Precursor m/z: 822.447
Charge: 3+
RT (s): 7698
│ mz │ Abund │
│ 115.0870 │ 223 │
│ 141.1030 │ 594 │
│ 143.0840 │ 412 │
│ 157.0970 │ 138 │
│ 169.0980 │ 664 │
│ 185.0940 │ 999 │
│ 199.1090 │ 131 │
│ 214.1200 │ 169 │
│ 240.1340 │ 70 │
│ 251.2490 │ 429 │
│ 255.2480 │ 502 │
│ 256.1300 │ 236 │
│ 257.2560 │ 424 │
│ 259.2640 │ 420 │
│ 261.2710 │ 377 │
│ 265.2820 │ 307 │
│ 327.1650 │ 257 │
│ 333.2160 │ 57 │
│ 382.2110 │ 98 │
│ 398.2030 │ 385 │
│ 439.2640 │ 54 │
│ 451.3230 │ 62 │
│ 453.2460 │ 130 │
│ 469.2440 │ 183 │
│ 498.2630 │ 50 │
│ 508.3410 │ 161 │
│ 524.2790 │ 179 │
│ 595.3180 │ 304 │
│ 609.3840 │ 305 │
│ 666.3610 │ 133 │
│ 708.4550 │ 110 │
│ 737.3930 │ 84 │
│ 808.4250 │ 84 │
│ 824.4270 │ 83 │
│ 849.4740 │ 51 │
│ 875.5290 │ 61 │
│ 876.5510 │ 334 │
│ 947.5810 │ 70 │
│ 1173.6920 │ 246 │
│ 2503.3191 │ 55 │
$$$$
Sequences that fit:
1) (+42.01)-AAAAAAPAAAAAAAAASPEAPAVTGK(+304.21) 0.90
Mods: acetylation on the N-terminus and a TMTpro tag on K26; Chemical formula: C101[13C]7H178N28[15N]2O35; Monoisotopic mass: 2464.3246 Da; Cleavages seen: 12 of 25; Source protein: Ras GTPase-activating protein 2 (Rasa2, A0A8C2LKN9); Location: 2-27; Organism: Cricetulus griseus; Observed mass: 2464.319 Da
Labelled peaks: 451.3230 y1, 508.3410 y2, 609.3840 y3, 708.4550 y4, 876.5510 y6, 947.5810 y7, 1173.6920 y9, 185.0940 b2, 256.1300 b3, 327.1650 b4, 398.2030 b5, 469.2440 b6, 157.0970 a2, 214.1200 internal-AAA, 240.1340 internal-AAP, 382.2110 internal-PAAAA, 453.2460 internal-PAAAAA

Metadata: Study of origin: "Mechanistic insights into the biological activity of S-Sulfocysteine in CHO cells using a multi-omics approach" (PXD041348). Taxonomy: Cricetulus griseus. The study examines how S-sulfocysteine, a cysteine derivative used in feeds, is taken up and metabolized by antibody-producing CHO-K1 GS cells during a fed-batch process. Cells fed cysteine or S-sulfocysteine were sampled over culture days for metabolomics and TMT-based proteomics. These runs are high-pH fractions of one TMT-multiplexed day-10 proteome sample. The sample: run type: fraction series; strain: CHO-K1 GS; material: cells; extract: tryptic peptides, high pH reversed-phase fraction; fraction: fraction 2. Proteins were subjected to digestion with trypsin. Data were collected on timsTOF Pro.